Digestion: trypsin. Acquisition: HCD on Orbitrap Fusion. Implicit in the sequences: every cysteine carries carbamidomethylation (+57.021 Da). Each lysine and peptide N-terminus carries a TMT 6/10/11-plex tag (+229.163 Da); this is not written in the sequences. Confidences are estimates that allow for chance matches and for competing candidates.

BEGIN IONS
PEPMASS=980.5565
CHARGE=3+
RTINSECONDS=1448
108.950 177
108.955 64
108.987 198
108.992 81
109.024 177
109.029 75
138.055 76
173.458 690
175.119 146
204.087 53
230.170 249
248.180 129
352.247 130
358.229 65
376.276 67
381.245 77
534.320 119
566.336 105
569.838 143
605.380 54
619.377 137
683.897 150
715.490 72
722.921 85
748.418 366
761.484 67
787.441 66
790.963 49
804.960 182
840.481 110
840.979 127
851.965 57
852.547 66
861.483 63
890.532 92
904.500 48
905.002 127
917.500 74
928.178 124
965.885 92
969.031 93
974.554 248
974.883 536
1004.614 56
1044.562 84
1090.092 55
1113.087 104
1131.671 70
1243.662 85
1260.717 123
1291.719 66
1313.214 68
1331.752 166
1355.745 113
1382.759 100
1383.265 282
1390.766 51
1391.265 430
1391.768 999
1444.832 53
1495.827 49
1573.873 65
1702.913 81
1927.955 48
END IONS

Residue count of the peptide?
19 residues.

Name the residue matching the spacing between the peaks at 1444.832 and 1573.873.
Measured gap 129.041 versus residue mass 129.043: a match to glutamate (E).

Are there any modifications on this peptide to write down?
Negative.

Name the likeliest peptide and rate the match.
QKHSQAVEELAEQLEQTKR
Posterior probability: 99%

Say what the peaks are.
175.119: y1
761.484: y4
381.245: y4^2+
890.532: y5
1131.671: y7
566.336: y7^2+
1260.717: y8
1331.752: y9
1444.832: y10
722.921: y10^2+
1573.873: y11
787.441: y11^2+
1702.913: y12
851.965: y12^2+
1044.562: y16^2+
1113.087: y17^2+
1291.719: y18^2+
861.483: y18^3+
358.229: b1
715.490: b2
852.547: b3
534.320: b5^2+
569.838: b6^2+
619.377: b7^2+
683.897: b8^2+
1495.827: b9
748.418: b9^2+
804.960: b10^2+
840.481: b11^2+
905.002: b12^2+
969.031: b13^2+
1090.092: b15^2+
1383.265: b18^2+
974.554: precursor-H2O^3+
974.883: precursor-NH3^3+
230.170: whole tag
840.979: b11^2+ M+1